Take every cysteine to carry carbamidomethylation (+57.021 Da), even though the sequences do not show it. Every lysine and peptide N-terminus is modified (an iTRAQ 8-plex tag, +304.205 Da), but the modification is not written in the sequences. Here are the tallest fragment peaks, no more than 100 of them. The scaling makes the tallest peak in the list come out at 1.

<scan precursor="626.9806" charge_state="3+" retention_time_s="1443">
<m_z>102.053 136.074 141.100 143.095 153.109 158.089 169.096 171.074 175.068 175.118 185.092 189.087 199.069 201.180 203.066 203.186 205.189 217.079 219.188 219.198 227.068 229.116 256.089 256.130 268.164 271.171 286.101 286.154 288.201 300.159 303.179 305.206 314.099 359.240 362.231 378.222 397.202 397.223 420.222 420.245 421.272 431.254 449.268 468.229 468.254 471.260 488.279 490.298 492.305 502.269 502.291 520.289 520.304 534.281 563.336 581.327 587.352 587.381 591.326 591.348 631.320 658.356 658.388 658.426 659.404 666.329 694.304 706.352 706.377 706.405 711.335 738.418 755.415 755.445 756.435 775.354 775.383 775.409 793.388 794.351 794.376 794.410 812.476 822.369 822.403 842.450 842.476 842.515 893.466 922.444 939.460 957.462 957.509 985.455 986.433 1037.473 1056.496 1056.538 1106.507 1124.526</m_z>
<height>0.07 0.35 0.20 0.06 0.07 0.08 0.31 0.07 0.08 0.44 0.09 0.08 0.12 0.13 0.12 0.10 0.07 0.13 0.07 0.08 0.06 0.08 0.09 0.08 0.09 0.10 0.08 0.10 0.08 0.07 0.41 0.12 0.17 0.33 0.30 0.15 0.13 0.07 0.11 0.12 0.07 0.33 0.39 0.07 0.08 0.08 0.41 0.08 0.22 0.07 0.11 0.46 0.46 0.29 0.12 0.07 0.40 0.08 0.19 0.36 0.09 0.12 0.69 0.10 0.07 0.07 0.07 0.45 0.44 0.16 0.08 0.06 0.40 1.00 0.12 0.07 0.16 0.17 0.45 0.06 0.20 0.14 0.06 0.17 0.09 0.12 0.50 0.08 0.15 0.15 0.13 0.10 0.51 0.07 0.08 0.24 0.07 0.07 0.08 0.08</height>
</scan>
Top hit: GSAADSEDSPAVEAIR (99%)
Modifications: only the fixed ones; Molecular formula: C70[13C]7H127N22[15N]O31; Theoretical neutral mass: 1877.9274 Da; Mass error: -3.9 ppm; Share of listed intensity explained: 52%; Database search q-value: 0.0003; Source protein: Delta-aminolevulinic acid dehydratase (ALAD, A0ABI7XYL0); Precursor neutral mass: 1877.920 Da
Matched peaks: y7 at 755.445; y6 at 658.388; y9 at 957.509; y8 at 842.476; b3 at 520.304; b6 at 793.388; y1 at 175.118; b5 at 706.377; y4 at 488.279; y5 at 587.352; b2 at 449.268; b4 at 591.348; b2-H2O at 431.254; y3 at 359.240; int. PA at 169.096; b1 at 362.231; b8 at 1037.473; a3 at 492.305; b6-H2O at 775.383; b7 at 922.444; y7^2+ at 378.222; int. DS at 203.066; b3-H2O at 502.291; int. PAV at 268.164; int. SP at 185.092; int. SPA at 256.130; y4-NH3 at 471.260; y2 at 288.201; b9-H2O at 1106.507; a2 at 421.272; int. PAVEAI at 581.327; y7-NH3 at 738.418

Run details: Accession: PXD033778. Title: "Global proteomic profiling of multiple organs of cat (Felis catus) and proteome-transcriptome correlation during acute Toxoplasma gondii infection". The sample analysed here came from Felis catus. Sample conditions: time: 7 days post-infection. Proteins were cut into peptides with trypsin. The instrument was TripleTOF 5600.